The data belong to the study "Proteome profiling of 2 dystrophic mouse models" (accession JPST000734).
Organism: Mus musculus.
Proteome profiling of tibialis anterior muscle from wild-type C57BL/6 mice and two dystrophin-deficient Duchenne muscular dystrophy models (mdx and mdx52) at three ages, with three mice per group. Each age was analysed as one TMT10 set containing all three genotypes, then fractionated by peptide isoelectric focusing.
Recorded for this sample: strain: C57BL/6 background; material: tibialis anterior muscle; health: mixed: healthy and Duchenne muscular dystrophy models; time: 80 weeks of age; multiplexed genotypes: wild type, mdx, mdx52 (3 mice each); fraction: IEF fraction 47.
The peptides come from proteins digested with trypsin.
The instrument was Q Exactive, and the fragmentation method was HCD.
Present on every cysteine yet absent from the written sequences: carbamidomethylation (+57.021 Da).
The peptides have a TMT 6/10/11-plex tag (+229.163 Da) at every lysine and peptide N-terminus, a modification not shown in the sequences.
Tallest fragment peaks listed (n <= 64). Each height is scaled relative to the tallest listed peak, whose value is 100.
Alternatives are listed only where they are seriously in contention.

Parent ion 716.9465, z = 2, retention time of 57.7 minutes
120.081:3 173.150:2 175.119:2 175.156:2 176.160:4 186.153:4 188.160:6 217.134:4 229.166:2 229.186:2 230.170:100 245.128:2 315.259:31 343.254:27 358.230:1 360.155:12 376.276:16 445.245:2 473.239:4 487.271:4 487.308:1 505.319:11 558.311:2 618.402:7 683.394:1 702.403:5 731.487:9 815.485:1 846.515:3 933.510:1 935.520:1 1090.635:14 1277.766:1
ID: IPFDLLEK (confident, 99%)
Modified residues: only the fixed ones
Intensity explained: 87%
Backbone bonds with an ion: 6 of 7
Taxon: Mus musculus
Precursor neutral mass: 1431.878 Da
Residues whose order the peaks leave open: P2-F3
What each peak is: tag ion = 230.170, a_1 = 315.259, b_1 = 343.254, y_1 = 376.276, y_7 = 1090.635, int PFD = 360.155, y_2 = 505.319, y_4 = 731.487, y_3 = 618.402, b_4 = 702.403, int PF-CO = 217.134, int PFDL = 473.239, imm. F = 120.081, y_5 = 846.515, int PF = 245.128, y_2-H2O = 487.308, b_5 = 815.485